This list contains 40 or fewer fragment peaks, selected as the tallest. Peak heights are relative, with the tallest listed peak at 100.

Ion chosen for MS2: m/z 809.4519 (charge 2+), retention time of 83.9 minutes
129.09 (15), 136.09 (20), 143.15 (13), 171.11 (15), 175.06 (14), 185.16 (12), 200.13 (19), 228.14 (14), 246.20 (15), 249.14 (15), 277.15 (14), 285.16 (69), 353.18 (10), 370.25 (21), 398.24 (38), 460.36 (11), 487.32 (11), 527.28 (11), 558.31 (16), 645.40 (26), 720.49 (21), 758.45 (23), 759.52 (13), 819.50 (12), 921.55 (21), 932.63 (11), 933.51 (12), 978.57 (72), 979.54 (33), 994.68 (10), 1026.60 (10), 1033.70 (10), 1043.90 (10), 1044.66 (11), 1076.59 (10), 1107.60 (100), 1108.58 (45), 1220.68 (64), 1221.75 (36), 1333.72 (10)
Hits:
1) AVNIIEGYLSAQLAR	confident, 99%
Mods: none | Molecular formula: C72H120N20O22 | Mass error: +0.4 ppm | Explained intensity: 75% | Backbone bonds with an ion: 12 of 14 | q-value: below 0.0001 | Protein's organism: Mus musculus | Precursor neutral mass: 1616.889 Da | Order not shown by the fragments: A1-V2, Q12-L13
Annotation:
  136.09 imm Y
  143.15 a2
  171.11 b2
  175.06 y1
  228.14 y2-H2O
  246.20 y2
  285.16 b3
  370.25 a4
  398.24 b4
  487.32 y4
  558.31 y5
  645.40 y6
  758.45 y7
  759.52 y7 iso1
  921.55 y8
  978.57 y9
  979.54 y9 iso1
  1107.60 y10
  1108.58 y10 iso1
  1220.68 y11
  1221.75 y11 iso1
  1333.72 y12

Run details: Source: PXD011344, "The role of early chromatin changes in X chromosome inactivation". Organism of origin: Mus musculus. Experimental condition: strain: TX1072 female embryonic stem cell line or derived clone; material: embryonic stem cell nuclear extract; extract: anti-FLAG immunoprecipitation, on-bead digest. Proteins were subjected to digestion with trypsin. Note that the data were acquired on Orbitrap Fusion with HCD fragmentation. The fragment scans are low resolution (about ±0.5 m/z).